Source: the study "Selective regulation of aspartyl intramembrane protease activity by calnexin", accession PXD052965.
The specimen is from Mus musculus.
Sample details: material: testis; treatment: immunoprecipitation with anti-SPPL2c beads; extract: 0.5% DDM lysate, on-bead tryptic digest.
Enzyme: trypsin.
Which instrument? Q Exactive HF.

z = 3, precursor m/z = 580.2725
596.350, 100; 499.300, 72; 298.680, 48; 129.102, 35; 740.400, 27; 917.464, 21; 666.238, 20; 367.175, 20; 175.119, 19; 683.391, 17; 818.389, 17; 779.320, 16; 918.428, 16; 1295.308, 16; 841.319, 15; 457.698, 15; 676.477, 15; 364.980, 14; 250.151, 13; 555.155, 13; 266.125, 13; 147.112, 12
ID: EEGHSGSIDSGSPPVQR (0.90)
Modifications: none | Theoretical neutral mass: 1737.7918 Da | Share of listed intensity explained: 60% | Cleavages seen: 5 of 16 | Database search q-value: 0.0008 | Protein: Adam6 protein (Adam6a, Q32NZ3) | Taxon: Mus musculus | Neutral mass: 1737.796 Da | Residues whose order the peaks leave open: E1-S10, P14-Q16
Peak labels:
175.12  y1
250.15  y4^2
298.68  y5^2
499.30  y4
596.35  y5
666.24  b7-18
683.39  y6
740.40  y7
779.32  b8-18